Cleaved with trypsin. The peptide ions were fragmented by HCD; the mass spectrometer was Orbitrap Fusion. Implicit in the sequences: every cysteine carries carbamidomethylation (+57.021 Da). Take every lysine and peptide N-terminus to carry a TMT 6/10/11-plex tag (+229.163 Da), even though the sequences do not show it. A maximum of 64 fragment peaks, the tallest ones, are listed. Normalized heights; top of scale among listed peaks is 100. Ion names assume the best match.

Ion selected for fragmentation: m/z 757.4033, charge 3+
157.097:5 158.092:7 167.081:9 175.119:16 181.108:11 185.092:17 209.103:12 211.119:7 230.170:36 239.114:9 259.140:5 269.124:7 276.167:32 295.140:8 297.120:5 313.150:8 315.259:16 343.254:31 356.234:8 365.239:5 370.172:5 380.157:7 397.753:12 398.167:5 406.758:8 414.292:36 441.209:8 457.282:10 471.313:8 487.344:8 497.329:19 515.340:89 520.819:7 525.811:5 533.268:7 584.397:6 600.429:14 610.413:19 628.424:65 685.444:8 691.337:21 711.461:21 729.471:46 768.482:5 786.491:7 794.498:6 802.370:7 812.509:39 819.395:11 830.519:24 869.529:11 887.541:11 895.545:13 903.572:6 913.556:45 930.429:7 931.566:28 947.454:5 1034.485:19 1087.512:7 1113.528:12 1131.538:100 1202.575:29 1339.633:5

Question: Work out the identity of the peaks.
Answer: 157.10 int. PS-28, 158.09 y(1)-17, 167.08 int. PS-18, 175.12 y(1), 181.11 int. HA-28, 185.09 int. PS, 209.10 int. HA, 211.12 int. TH-28, 230.17 whole tag, 239.11 int. TH, 259.14 y(2)-17, 276.17 y(2), 295.14 int. PSQ-18, 313.15 int. PSQ, 315.26 a(1), 343.25 b(1), 414.29 b(2), 441.21 int. TTTH, 487.34 a(3), 497.33 b(3)-18, 515.34 b(3), 525.81 b(8)-18^2+, 533.27 y(4), 600.43 a(4), 610.41 b(4)-18, 628.42 b(4), 691.34 y(6), 711.46 b(5)-18, 729.47 b(5), 802.37 y(7)-17, 812.51 b(6)-18, 819.40 y(7), 830.52 b(6), 903.57 a(7), 913.56 b(7)-18, 930.43 y(8)-17, 931.57 b(7), 947.45 y(8), 1034.49 y(9), 1113.53 y(10)-18, 1131.54 y(10), 1202.58 y(11), 1339.63 y(12)

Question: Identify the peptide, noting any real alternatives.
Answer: IATITTTHAPSQQGTQETR
Estimated probability: 0.99

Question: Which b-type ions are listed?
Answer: b1, b2, b3, b4, b5, b6 and b7.

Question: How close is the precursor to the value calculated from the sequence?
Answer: The computed m/z is 757.4028; the error is therefore +0.7 ppm.

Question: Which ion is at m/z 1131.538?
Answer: At m/z 1131.538: y(10), corresponding to the last 10 residues (PSQQGTQETR), charge 1+.